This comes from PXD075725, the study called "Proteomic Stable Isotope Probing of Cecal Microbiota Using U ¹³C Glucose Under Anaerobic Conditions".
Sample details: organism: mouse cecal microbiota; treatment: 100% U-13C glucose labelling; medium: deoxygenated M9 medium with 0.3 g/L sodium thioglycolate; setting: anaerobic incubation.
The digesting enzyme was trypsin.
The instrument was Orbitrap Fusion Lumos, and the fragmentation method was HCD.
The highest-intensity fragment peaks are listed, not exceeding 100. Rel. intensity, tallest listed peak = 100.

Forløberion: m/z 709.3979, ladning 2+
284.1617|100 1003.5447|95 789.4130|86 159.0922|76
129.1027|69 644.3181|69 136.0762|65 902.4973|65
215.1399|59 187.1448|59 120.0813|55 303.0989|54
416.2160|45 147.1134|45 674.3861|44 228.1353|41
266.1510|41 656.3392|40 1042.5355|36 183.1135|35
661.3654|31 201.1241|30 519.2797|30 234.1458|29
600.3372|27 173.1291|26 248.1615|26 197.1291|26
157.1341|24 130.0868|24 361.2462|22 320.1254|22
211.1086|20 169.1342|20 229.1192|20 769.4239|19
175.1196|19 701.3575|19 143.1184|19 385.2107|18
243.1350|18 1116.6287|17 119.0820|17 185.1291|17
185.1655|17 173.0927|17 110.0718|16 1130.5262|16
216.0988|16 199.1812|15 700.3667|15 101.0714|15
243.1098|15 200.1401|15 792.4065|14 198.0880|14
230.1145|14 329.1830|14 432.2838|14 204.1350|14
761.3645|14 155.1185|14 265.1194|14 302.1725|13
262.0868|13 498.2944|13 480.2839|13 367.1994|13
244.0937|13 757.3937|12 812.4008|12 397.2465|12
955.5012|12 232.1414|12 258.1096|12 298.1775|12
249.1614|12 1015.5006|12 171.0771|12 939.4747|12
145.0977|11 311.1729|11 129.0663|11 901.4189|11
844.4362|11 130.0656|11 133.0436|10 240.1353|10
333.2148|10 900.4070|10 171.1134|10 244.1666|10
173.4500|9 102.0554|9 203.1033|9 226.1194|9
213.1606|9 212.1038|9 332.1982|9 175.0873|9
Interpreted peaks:
* 147.1134 = y1 +K
* 248.1615 = y2 +T
* 361.2462 = y3 +L
* 432.2838 = y4 +A
* 674.3861 = y7 +GNA
* 789.4130 = y8 +D
* 902.4973 = y9 +L
* 1003.5447 = y10 +T
* 1116.6287 = y11 +L
* 201.1241 = b2 +LS
* 302.1725 = b3 +T
* 129.1027 = y1-H2O
* 130.0868 = y1-NH3
* 600.3372 = y6-NH3
* 329.1830 = y7-NH3^2+
* 183.1135 = b2-H2O
* 284.1617 = b3-H2O
* 397.2465 = b4-H2O
* 498.2944 = b5-H2O
* 173.1291 = a2
* 243.1098 = int(GNA)
Hits: {"LSTLTLDGNAALTK": 0.99}
Modifications: none
Elemental formula: C61H108N16O22
Calculated monoisotopic mass: 1416.7824 Da
Mass error: -0.8 ppm
Bond coverage: 10 of 13
Observed mass: 1416.781 Da